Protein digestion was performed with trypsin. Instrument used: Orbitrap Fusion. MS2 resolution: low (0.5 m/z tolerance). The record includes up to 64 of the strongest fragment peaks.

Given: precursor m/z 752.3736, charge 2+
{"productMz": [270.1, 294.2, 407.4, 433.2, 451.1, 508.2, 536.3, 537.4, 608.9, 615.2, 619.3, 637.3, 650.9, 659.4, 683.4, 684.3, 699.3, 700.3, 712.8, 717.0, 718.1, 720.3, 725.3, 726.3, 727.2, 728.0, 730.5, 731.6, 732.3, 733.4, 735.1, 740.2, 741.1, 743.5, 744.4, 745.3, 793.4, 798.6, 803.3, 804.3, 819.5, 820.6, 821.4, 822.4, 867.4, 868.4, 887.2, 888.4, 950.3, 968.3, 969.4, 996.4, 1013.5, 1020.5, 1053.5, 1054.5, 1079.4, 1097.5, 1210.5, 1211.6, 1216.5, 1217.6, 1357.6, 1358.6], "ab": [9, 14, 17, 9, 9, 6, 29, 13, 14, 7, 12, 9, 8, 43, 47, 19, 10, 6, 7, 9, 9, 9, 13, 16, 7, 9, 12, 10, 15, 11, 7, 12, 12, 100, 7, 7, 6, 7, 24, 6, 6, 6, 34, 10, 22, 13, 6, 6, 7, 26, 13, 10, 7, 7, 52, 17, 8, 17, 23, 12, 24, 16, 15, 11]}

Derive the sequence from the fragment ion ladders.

The 2+ precursor ion, m/z 752.3736, has neutral mass 1502.733 Da.

Reading the y ions from the C-terminus, with water plus a proton (19.018) as the start:
y2 294.2: +275.2 = a gap that may be C(+57.02) + D, or F + K/Q, or K/Q + M(+15.99) (this step gives no order)
y3 407.4: +113.2 = L/I
y4 536.3: +128.9 = E
y5 683.4: +147.1 = F
y7 867.4: +184.0 = a gap that may be A + L/I, or P + S (this step gives no order)
y8 996.4: +129.0 = E
y9 1053.5: +57.1 = G
y10 1216.5: +163.0 = Y
Delta mass, final y ion to intact peptide (MH+): 287.2 = a gap that may be M + R, or T + W (this step gives no order)

b ions read from the N-terminal end; the starting point is a proton (1.007):
b ion 451.1: +450.1 = a gap of unknown composition
b ion 508.2: +57.1 = G
b ion 637.3: +129.1 = E
b ion 821.4: +184.1 = a gap that may be A + L/I, or P + S (this step gives no order)
b ion 968.3: +146.9 = F
b ion 1097.5: +129.2 = E
b ion 1210.5: +113.0 = L/I
b ion 1357.6: +147.1 = F
Last b ion to MH+ minus water: 128.1 = K/Q

Putting the steps together: [287.2]YGE[184.1]FELF(K/Q). This is not a full sequence. Mass does not tell L from I, so L stands for either.

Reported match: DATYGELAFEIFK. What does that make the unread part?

DAT weighs 287.112, for the gap of 287.2.
LA weighs 184.121, for the gap of 184.1.
Peptide mass: 1502.729 Da (calculated).

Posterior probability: 0.99
Annotation:
294.2: y2
407.4: y3
536.3: y4
683.4: y5
867.4: y7
996.4: y8
1053.5: y9
1216.5: y10
608.9: y10++
659.4: y11++
451.1: b4
508.2: b5
637.3: b6
821.4: b8
968.3: b9
1097.5: b10
1210.5: b11
1357.6: b12
270.1: b3-H2O
433.2: b4-H2O
619.3: b6-H2O
732.3: b7-H2O
803.3: b8-H2O
950.3: b9-H2O
1079.4: b10-H2O
793.4: a8
743.5: precursor-H2O++
537.4: y4 iso1
684.3: y5 iso1
804.3: b8-H2O iso1
822.4: b8 iso1
868.4: y7 iso1
969.4: b9 iso1
1054.5: y9 iso1
1211.6: b11 iso1
1217.6: y10 iso1
1358.6: b12 iso1